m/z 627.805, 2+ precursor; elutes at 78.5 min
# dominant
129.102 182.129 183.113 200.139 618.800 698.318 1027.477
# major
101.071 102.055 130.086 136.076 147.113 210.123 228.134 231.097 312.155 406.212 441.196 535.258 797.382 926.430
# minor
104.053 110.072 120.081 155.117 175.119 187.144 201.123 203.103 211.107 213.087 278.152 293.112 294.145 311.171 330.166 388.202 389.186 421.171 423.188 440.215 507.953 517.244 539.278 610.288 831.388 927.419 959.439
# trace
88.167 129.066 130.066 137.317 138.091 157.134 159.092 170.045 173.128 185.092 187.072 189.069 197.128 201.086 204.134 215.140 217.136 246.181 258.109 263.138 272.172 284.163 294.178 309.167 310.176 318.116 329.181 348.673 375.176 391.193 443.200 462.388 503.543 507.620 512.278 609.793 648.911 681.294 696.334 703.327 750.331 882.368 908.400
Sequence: QVTEVYEQMK, 99%
PTMs: none | Backbone bonds with an ion: 8 of 9 | From protein: Inactive ubiquitin thioesterase OTULINL (OTULINL, Q9NUU6) | Location: 250-259 | Observed mass: 1253.595 Da
Assignments: a1+ 101.071, imm. E 102.055, imm. M 104.053, y1-H2O+ 129.102, y1-NH3+ 130.086, imm. Y 136.076, y1+ 147.113, VT-CO internal 173.128, VT-H2O internal 183.113, a2+ 200.139, VT internal 201.123, TE-CO internal 203.103, b2-H2O+ 210.123, b2-NH3+ 211.107, TE-H2O internal 213.087, b2+ 228.134, TE internal 231.097, EQ internal 258.109, VY internal 263.138, y2+ 278.152, YE internal 293.112, b3-H2O+ 311.171, b3-NH3+ 312.155, b3+ 329.181, VTE internal 330.166, y3-H2O+ 388.202, y3-NH3+ 389.186, y3+ 406.212, YEQ internal 421.171, b4-H2O+ 440.215, b4-NH3+ 441.196, y4-H2O+ 517.244, y4+ 535.258, b5-H2O+ 539.278, prec-H2O++ 618.800, y5-NH3+ 681.294, y5+ 698.318, b6-NH3+ 703.327, y6+ 797.382, b7-H2O+ 831.388, y7+ 926.430, b8-H2O+ 959.439, y8+ 1027.477

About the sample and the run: Taxonomy: Homo sapiens. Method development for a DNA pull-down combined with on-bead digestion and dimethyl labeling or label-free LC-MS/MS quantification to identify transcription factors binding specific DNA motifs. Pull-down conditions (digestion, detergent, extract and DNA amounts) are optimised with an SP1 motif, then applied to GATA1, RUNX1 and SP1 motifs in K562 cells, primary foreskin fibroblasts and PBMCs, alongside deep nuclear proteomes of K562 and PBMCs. The sample: material: peripheral blood mononuclear cell nuclear extract; treatment: none (nuclear proteome); extract: nuclear extract, FASP digest; method: label-free, SAX fractionation; fraction: SAX pH 8. The peptide ions were fragmented by HCD.